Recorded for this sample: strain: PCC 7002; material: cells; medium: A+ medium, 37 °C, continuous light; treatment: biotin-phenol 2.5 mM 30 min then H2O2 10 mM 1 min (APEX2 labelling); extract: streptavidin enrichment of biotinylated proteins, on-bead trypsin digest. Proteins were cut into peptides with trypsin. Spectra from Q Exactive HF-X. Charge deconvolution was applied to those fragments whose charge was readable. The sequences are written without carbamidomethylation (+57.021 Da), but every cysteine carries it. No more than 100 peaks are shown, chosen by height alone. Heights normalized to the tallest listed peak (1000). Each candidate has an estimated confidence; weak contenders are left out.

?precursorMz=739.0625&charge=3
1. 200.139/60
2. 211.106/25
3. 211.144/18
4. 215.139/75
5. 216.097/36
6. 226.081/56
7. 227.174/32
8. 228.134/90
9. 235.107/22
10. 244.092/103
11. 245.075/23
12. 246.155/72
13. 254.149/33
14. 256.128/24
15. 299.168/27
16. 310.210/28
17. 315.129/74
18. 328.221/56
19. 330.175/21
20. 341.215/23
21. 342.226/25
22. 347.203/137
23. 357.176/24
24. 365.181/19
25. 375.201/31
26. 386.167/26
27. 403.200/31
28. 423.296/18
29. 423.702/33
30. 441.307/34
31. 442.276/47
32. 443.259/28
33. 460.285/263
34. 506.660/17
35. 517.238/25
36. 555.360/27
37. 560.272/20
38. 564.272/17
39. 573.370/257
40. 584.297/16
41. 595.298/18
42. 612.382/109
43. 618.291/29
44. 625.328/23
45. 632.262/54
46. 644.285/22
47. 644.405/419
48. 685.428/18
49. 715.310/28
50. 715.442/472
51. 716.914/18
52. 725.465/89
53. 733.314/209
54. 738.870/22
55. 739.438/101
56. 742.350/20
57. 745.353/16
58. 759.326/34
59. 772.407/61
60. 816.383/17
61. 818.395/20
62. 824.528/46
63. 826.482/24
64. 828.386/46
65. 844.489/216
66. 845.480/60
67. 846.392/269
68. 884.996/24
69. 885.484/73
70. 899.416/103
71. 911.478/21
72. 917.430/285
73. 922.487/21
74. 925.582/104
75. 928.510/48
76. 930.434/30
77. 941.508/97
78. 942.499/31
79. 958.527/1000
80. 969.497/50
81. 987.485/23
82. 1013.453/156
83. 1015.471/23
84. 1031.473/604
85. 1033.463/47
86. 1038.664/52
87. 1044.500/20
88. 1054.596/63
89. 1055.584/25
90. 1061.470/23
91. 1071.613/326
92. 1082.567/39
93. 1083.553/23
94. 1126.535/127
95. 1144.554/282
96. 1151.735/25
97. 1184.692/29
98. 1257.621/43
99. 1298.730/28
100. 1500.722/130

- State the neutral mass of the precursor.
  Multiplying (m/z − 1.00728) by 3 gives a neutral mass of 2214.166 Da.

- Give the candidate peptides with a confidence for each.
    TPGFSGADLANLINEAAILTAR (0.99)

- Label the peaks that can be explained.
  246.16: y2 | 347.20: y3 | 460.29: y4 | 573.37: y5 | 644.41: y6 | 715.44: y7 | 844.49: y8 | 958.53: y9 | 1071.61: y10 | 1184.69: y11 | 1298.73: y12 | 256.13: b3 | 403.20: b4 | 618.29: b7 | 733.31: b8 | 846.39: b9 | 917.43: b10 | 1031.47: b11 | 1144.55: b12 | 1500.72: b15 | 330.18: y3-17 | 442.28: y4-18 | 443.26: y4-17 | 555.36: y5-18 | 826.48: y8-18 | 941.51: y9-17 | 1054.60: y10-17 | 715.31: b8-18 | 828.39: b9-18 | 899.42: b10-18 | 1013.45: b11-18 | 1126.54: b12-18 | 228.13: a3 | 375.20: a4 | 818.40: a9 | 215.14: internal-LT | 216.10: internal-SGA | 226.08: internal-NE-18 | 227.17: internal-LI | 235.11: internal-FS | 244.09: internal-NE | 299.17: internal-LAN | 310.21: internal-ILT-18 | 315.13: internal-NEA | 328.22: internal-ILT | 341.22: internal-NLI | 357.18: internal-INE | 386.17: internal-NEAA | 517.24: internal-PGFSGA

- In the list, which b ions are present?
  b3, b4, b7, b8, b9, b10, b11, b12 and b15.

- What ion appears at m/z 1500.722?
  m/z 1500.722 corresponds to b15, i.e. the first 15 residues (TPGFSGADLANLINE), charge 1+.